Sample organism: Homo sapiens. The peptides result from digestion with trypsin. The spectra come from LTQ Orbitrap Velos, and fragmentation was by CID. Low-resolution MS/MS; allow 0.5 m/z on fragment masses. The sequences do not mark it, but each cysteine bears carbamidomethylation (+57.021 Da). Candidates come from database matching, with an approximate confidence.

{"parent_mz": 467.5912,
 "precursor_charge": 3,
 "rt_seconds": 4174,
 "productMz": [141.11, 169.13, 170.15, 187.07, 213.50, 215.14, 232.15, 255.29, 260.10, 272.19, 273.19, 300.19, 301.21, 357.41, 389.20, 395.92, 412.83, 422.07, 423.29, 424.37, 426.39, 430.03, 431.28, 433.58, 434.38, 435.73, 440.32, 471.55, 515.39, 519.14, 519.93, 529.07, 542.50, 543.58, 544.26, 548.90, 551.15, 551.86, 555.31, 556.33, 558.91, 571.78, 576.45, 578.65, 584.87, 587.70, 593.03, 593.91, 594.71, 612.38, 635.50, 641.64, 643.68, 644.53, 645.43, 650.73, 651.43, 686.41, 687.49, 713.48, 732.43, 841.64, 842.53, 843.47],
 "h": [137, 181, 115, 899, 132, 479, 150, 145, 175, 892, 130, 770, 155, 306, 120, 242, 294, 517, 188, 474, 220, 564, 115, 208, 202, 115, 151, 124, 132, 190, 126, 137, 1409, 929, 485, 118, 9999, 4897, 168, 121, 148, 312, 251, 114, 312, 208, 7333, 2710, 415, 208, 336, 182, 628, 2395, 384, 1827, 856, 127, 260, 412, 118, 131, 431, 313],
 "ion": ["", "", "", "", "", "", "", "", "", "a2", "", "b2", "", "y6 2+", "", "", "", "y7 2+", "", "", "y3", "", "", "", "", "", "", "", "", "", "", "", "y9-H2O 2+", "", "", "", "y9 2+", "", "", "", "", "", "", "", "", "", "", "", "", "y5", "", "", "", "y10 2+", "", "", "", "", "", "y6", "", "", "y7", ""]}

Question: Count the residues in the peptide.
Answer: Peptide length = 11 residues.

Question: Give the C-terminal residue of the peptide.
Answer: R = arginine.

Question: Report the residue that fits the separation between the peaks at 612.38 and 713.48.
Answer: Subtraction gives 101.10, which matches the residue mass of threonine (T) (101.05).

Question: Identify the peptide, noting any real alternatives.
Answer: LWCVETGEIK[Label:2H(4)]R[Label:13C(6)] (0.99)

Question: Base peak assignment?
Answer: The signal at m/z 551.15 corresponds to y9 2+, namely the last 9 residues (CVETGEIKR), charge 2+.